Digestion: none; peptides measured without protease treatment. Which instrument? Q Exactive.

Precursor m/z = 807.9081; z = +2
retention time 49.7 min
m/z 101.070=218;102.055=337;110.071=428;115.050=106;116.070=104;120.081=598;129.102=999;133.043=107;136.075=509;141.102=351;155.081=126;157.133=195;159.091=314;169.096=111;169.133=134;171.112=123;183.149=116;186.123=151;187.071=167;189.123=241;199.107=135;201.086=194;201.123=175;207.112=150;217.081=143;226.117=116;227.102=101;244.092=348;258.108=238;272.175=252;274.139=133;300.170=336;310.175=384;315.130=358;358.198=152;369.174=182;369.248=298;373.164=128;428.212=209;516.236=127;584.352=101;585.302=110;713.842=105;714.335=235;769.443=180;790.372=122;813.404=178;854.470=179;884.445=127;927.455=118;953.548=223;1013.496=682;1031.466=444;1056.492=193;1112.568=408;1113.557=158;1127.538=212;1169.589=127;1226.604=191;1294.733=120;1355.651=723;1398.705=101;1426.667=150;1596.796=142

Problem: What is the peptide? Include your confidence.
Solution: LWGKVNADEVGGEALG (confidence 0.99)

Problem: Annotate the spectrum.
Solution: Imm-E (102.055) | Imm-W (159.091) | y2-H2O+ (171.112) | y2+ (189.123) | int(GGE) (244.092) | int(GEA) (258.108) | a2+ (272.175) | b2+ (300.170) | int(GGEA) (315.130) | y5-H2O+ (428.212) | b5+ (584.352) | b11++ (585.302) | b14++ (713.842) | b7+ (769.443) | b8+ (884.445) | b9+ (1013.496) | y11+ (1031.466) | b10+ (1112.568) | b11+ (1169.589) | b12+ (1226.604) | b13+ (1355.651) | b14+ (1426.667)

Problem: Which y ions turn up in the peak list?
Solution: y2 and y11.

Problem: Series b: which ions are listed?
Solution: b2, b5, b7, b8, b9, b10, b11, b12, b13 and b14.

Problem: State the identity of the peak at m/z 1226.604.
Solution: Identity of m/z 1226.604: b12+ - the first 12 residues (LWGKVNADEVGG), charge 1+.